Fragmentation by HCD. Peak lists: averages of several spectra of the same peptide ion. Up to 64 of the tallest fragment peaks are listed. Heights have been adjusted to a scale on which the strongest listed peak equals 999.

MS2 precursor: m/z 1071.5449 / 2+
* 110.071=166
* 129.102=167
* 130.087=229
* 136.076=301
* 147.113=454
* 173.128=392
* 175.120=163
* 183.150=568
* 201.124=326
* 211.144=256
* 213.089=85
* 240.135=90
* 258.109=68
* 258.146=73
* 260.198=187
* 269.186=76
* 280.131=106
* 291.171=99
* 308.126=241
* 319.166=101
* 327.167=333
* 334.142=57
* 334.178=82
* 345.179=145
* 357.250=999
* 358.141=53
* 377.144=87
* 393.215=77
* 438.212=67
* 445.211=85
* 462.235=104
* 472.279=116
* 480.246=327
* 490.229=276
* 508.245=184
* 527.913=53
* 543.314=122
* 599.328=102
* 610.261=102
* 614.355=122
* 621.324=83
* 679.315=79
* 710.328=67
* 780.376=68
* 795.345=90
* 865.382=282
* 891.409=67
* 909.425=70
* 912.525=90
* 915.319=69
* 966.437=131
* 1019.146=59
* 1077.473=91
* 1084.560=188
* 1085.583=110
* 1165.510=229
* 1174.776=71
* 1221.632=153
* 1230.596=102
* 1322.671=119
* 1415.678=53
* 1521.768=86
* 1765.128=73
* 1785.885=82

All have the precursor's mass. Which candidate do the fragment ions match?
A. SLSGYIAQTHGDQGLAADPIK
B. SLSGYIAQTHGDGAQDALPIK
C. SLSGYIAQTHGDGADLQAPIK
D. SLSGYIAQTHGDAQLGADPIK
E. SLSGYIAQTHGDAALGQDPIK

Choose A, SLSGYIAQTHGDQGLAADPIK. Matching the b and y ions to the spectrum gives 18 for A, 14 for B, 14 for C, 16 for D and 15 for E.

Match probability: 0.98
Peak annotations:
- y1, 147.113
- y2, 260.198
- y3, 357.250
- y4, 472.279
- y5, 543.314
- y6, 614.355
- y9, 912.525
- y11, 1084.560
- y12, 1221.632
- y13, 1322.671
- y15, 1521.768
- b2, 201.124
- b4, 345.179
- b5, 508.245
- b6, 621.324
- b12, 1230.596
- b14, 1415.678
- b18, 1785.885
- y1-H2O, 129.102
- y1-NH3, 130.087
- b4-H2O, 327.167
- b5-H2O, 490.229
- a2, 173.128
- a5, 480.246
- int PI-CO, 183.150
- int PI, 211.144
- int DP, 213.089
- int LSG-H2O, 240.135
- int AAD, 258.109
- int LSG, 258.146
- int SGY, 308.126
- int GYI, 334.178
- int GDQG, 358.141
- int AQTH, 438.212
- immonium H, 110.071
- immonium Y, 136.076